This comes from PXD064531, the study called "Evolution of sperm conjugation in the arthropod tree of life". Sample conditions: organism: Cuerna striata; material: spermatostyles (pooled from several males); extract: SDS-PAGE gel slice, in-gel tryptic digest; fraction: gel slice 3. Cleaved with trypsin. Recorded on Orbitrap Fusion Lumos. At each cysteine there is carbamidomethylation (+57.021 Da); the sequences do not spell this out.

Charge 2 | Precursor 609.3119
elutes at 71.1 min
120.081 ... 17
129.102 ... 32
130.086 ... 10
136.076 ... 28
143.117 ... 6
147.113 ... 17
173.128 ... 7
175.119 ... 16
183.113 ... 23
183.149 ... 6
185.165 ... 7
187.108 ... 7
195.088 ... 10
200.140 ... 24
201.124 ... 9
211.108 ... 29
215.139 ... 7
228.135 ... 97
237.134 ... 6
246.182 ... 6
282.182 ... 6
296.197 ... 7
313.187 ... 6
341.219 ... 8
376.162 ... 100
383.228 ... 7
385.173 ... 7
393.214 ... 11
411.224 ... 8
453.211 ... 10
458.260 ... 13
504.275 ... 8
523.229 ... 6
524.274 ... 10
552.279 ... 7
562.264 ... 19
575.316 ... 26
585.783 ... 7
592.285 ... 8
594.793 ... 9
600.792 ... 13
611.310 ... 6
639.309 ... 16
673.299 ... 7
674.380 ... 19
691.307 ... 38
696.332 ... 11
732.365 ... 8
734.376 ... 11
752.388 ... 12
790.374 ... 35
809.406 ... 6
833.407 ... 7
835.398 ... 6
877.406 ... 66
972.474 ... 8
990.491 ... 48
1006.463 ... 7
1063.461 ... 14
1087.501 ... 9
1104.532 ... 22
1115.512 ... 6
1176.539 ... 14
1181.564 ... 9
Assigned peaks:
* 228.14 = b2
* 877.41 = y7
* 990.49 = y8
* 129.10 = y1-18
* 211.11 = b2-17
* 136.08 = imm(Y)
* 200.14 = a2
* 1104.53 = y9
* 147.11 = y1
* 130.09 = y1-17
* 1087.50 = y9-17
* 341.22 = b3
* 972.47 = y8-18
* 611.31 = y5
* 246.18 = y2
Putative peptide: INLHEDSYVK, 0.99
Mods: none | Calculated mass: 1216.6088 Da | Cleavages seen: 6 of 9 | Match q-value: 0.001 | Measured neutral mass: 1216.609 Da | Residues whose order the peaks leave open: H4-E5, D6-Y8